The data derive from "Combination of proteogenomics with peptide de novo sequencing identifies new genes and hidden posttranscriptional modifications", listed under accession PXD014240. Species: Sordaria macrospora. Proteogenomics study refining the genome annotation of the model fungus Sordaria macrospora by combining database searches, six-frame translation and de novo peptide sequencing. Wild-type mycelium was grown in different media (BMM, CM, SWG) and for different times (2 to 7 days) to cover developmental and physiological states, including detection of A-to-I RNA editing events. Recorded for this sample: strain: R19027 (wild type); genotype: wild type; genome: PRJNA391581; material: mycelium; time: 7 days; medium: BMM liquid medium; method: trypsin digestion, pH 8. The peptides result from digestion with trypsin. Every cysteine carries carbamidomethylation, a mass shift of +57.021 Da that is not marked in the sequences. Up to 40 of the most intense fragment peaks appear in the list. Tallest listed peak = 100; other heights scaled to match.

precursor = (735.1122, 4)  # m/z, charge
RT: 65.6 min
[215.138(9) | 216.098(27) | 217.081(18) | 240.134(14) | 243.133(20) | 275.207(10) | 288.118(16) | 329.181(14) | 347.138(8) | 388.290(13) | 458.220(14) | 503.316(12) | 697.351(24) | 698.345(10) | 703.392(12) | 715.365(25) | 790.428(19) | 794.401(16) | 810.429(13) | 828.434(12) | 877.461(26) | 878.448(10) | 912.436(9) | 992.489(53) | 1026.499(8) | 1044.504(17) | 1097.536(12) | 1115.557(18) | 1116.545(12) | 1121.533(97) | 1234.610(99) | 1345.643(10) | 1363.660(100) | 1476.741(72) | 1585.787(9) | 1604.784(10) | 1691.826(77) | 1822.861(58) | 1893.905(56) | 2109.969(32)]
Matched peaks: y2 +KK = 275.21, y3 +L = 388.29, y4 +D = 503.32, y6 +AE = 703.39, y7 +S = 790.43, y8 +S = 877.46, y9 +D = 992.49, y10 +E = 1121.53, y11 +I = 1234.61, y12 +E = 1363.66, y13 +L = 1476.74, y14 +Q = 1604.78, y15 +S = 1691.83, y16 +M = 1822.86, y17 +A = 1893.91, y19 +SE = 2109.97, b6 = 715.37, b7 +L = 828.43, b9 +SE = 1044.50, b10 +A = 1115.56, y12-H2O = 1345.64, y14-NH3²⁺ = 794.40, b2-H2O = 240.13, b6-H2O = 697.35, b6-NH3 = 698.35, b7-H2O = 810.43, b9-H2O = 1026.50, b10-H2O = 1097.54, int IE-CO = 215.14, int QS = 216.10, int SE = 217.08, int IE = 243.13, int SEA = 288.12, int QSL = 329.18, int MSQ = 347.14, int IEQS = 458.22
Proposed sequence: EKIEQSLSEAMSQLEIEDSSAEDLKK (prob. 0.99)
Modifications: none; Elemental formula: C122H205N31O50S; Monoisotopic mass: 2936.4172 Da; Matched intensity: 96%; Bond coverage: 17 of 25; Residues whose order the peaks leave open: E1-S6, S8-E9, A21-E22